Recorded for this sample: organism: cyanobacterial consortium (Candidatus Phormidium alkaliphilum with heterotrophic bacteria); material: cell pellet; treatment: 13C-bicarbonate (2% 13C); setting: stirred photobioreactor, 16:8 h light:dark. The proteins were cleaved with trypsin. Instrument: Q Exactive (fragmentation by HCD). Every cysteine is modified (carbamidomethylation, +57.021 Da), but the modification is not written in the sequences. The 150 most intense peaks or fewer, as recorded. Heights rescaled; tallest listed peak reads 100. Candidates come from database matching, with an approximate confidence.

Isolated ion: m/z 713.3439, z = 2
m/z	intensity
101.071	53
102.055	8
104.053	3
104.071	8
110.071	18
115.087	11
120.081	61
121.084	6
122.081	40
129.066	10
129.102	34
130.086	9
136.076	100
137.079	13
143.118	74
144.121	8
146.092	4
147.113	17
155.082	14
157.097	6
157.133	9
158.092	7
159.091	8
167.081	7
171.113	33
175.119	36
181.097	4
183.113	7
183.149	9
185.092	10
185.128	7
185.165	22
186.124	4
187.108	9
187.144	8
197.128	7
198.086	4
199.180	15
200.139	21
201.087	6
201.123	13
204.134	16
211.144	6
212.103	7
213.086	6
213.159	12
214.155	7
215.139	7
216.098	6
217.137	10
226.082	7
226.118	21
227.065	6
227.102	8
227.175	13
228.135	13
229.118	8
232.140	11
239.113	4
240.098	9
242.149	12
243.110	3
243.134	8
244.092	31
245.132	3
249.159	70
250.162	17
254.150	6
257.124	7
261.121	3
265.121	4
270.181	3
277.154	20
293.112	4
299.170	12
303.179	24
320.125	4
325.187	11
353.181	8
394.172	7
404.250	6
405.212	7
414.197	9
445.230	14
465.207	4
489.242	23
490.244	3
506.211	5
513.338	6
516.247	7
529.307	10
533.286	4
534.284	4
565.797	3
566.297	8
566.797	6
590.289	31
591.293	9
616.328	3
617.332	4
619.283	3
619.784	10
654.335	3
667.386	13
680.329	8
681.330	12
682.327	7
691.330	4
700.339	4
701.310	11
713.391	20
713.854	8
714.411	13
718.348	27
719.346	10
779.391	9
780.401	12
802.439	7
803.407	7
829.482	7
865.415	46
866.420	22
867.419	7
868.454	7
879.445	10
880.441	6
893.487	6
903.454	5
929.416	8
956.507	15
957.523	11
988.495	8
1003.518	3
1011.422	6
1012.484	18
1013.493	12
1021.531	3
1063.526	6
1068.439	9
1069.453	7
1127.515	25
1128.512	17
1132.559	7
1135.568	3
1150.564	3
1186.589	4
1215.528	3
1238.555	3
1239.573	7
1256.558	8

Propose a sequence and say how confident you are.
GIQDFFQTGEQR
Conf.: near certain, 99%

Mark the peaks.
- Q immonium, 101.071
- E immonium, 102.055
- F immonium, 120.081
- F immonium M+1, 121.084
- a2, 143.118
- a2 M+1, 144.121
- y1-NH3, 158.092
- b2, 171.113
- y1, 175.119
- b3, 299.170
- y2, 303.179
- b4, 414.197
- y4, 489.242
- y4 M+1, 490.244
- y5, 590.289
- y5 M+1, 591.293
- y10-H2O^2, 619.283
- y6-H2O, 700.339
- y6, 718.348
- y6 M+1, 719.346
- y7, 865.415
- y7 M+1, 866.420
- y7 M+2, 867.419
- y8, 1012.484
- y8 M+1, 1013.493
- y9, 1127.515
- y9 M+1, 1128.512

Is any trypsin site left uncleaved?
No.